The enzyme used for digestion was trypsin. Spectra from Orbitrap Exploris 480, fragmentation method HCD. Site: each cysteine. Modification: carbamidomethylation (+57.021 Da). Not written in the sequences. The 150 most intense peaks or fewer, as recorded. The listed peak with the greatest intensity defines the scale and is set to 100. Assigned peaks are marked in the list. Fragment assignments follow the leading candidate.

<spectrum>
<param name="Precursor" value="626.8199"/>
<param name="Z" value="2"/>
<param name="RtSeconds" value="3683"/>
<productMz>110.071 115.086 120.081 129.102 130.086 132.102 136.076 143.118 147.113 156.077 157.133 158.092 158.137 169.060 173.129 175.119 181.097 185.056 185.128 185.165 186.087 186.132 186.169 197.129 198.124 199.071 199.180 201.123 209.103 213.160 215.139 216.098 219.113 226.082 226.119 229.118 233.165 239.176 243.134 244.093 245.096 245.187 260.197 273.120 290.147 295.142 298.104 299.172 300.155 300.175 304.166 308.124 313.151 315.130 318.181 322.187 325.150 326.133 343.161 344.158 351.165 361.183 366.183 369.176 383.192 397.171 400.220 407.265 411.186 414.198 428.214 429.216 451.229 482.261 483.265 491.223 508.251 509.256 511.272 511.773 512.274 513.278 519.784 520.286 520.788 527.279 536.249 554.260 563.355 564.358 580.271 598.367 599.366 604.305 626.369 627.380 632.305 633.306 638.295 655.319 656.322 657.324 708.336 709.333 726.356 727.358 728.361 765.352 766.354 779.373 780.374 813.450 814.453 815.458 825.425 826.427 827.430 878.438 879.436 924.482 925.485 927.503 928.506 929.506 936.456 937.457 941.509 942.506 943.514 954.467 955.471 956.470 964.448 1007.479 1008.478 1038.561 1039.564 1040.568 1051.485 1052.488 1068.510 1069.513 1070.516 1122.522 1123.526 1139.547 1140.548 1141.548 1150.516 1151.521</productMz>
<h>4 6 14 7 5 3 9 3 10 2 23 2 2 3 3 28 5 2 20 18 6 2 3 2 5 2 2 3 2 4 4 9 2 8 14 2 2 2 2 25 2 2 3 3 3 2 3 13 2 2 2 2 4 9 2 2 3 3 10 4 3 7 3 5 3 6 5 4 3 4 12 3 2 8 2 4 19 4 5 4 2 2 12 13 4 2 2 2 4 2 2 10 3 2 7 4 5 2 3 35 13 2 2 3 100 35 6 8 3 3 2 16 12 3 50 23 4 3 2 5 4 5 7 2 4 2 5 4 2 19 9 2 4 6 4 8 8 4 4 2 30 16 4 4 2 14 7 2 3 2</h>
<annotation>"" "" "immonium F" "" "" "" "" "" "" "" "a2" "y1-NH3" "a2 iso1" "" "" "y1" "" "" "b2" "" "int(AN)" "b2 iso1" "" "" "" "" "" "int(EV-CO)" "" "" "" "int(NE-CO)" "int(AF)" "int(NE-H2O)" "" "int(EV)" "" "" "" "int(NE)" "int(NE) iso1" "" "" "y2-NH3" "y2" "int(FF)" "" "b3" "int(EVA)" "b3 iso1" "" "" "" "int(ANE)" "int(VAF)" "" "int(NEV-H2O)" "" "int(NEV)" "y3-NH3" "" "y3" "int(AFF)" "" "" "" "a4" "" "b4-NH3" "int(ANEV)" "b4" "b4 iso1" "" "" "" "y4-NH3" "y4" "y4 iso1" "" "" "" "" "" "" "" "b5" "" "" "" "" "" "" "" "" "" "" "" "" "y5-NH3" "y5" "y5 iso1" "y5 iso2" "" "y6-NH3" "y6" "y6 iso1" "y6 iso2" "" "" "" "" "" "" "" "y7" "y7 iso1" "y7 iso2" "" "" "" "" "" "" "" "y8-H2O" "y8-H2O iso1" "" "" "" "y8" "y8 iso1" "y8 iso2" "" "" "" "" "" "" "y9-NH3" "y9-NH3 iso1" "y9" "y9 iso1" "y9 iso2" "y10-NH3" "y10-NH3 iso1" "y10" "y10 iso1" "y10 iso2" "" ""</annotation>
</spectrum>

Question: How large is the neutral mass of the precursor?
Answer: In daltons, 1251.625, from (m/z − 1.00728) × 2.

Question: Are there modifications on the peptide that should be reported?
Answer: No modifications to list.

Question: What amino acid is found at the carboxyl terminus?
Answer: R = arginine.

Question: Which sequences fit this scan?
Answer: LANEVAFFADR
Confidence: confident, 99%
Likely interfering peptide: VLPQSYGVFIK, charge 2, m/z 625.86; its peaks: 147.113 (y1) | 213.160 (b2) | 260.197 (y2) | 407.265 (y3) | 563.355 (y5) | 813.450 (y7) | 941.509 (y8) | 1038.561 (y9)